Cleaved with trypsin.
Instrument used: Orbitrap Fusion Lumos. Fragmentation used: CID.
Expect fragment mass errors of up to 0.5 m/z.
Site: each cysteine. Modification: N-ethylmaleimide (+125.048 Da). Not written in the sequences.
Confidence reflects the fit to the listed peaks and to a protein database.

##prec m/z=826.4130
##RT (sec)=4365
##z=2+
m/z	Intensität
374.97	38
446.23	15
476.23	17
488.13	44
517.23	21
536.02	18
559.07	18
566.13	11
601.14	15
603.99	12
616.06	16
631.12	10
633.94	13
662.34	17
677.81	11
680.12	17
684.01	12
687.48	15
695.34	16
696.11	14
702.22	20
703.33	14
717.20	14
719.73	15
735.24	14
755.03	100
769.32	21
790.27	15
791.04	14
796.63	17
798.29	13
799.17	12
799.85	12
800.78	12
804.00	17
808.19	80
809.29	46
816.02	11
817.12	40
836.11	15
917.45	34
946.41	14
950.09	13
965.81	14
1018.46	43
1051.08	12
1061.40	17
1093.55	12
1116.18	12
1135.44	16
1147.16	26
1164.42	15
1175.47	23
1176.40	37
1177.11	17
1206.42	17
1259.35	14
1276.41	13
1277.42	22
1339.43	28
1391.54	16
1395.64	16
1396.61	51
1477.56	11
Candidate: LFDEETTNTLLAER
Conf.: high, 99%
Next best: -
Mods: none
Chemical formula: C71H114N18O27
Calculated monoisotopic mass: 1650.8101 Da
Error: +0.8 ppm
Matched intensity: 32%
Backbone bonds with an ion: 10 of 13
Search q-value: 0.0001
Precursor neutral mass: 1650.811 Da
Peak labels: y4+ 488.13; y9+ 1018.46; p-H2O++ 817.12; y3+ 374.97; y8+ 917.45; b11+ 1277.42; y6+ 702.22; y12+ 1391.54; b5-H2O+ 616.06; b7+ 836.11; b10+ 1164.42; y5+ 601.14; b6+ 735.24; b6-H2O+ 717.20; b11-H2O+ or y11-NH3+ 1259.35; b8+ 950.09; y7-H2O+ 798.29; b5+ 633.94; y11+ 1276.41; b13+ 1477.56